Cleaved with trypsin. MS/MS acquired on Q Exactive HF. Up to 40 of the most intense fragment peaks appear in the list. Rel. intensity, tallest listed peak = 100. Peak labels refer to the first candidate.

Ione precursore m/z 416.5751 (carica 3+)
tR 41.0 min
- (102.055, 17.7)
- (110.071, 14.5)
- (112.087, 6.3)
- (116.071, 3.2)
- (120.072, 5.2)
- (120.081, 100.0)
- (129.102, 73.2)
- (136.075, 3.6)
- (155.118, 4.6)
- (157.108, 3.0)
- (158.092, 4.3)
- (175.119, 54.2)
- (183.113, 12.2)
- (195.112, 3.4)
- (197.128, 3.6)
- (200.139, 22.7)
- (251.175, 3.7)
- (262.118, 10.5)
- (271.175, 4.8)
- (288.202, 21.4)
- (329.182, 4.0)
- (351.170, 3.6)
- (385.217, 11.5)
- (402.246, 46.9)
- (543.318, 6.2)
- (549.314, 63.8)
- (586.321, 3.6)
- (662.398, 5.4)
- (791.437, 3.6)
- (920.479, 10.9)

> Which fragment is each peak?
immonium E (102.06), immonium R-NH3 (112.09), immonium F (120.08), y1-H2O (157.11), y1-NH3 (158.09), y1 (175.12), b2-NH3 (183.11), b2 (200.14), FN internal (262.12), y2-NH3 (271.18), y2 (288.20), AKE internal (329.18), y3-NH3 (385.22), y3 (402.25), y4 (549.31), b5 (586.32), y5 (662.40), y6 (791.44), y7 (920.48)

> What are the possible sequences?
#1 KAKEELFNLR: 0.99

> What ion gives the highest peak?
The identity of the m/z 120.081 peak is immonium F: the immonium ion of phenylalanine.

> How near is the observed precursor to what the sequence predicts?
The error is +0.1 ppm, given a calculated m/z of 416.5751.

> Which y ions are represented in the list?
y1, y2, y3, y4, y5, y6 and y7.